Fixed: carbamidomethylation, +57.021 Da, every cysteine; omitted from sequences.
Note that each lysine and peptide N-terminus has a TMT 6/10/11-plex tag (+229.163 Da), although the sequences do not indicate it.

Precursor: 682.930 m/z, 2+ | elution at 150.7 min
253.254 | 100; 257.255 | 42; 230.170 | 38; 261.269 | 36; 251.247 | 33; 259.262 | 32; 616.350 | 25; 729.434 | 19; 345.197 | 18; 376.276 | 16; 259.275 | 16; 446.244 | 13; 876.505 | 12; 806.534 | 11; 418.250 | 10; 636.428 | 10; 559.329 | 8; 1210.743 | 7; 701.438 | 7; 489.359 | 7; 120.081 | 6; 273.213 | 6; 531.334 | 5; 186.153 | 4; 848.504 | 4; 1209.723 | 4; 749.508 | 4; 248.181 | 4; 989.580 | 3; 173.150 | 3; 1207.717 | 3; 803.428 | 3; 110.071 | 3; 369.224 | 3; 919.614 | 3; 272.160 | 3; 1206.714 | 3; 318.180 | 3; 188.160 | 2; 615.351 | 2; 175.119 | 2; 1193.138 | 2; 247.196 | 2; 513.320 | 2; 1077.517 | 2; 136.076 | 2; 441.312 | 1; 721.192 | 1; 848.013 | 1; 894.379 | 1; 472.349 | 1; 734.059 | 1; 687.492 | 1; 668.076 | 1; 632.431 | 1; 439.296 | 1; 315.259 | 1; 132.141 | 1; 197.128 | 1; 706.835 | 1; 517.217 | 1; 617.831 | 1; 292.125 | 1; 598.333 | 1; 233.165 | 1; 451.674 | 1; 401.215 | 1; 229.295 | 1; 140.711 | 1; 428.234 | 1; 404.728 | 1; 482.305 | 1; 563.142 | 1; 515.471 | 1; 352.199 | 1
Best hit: DTLGLFLK
Conf.: very high, 99%
Elemental formula: C59[13C]8H111N11[15N]2O16; Matched intensity: 39%; Cleavages seen: 7 of 7; Protein match: U5 small nuclear ribonucleoprotein 200 kDa helicase (MGAL_10B073814, A0A8B6CVL6); Organism: Mytilus galloprovincialis; Precursor neutral mass: 1363.845 Da; Order taken from the database: none
Interpreted peaks: F immonium at 120.081; tag ion at 230.170; int TLG at 272.160; int GLF at 318.180; b1 at 345.197; y1 at 376.276; a2 at 418.250; b2-H2O at 428.234; b2 at 446.244; y2 at 489.359; a3 at 531.334; b3 at 559.329; b4 at 616.350; y3 at 636.428; a5 at 701.438; b5 at 729.434; y4 at 749.508; y5 at 806.534; a6 at 848.504; b6 at 876.505; y6 at 919.614; b7 at 989.580

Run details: The biological source of the sample is Mytilus galloprovincialis. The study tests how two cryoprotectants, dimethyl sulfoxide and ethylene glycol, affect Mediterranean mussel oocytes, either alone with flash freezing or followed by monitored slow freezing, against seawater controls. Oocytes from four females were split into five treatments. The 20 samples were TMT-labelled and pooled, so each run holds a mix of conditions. Sample conditions: material: oocytes; multiplexed conditions: seawater control, DMSO 1.5 M, ethylene glycol 1.5 M, each cryoprotectant with flash freezing or monitored slow freezing; fraction: 7. The proteins underwent trypsin digestion. The mass spectrometer was LTQ Orbitrap Elite.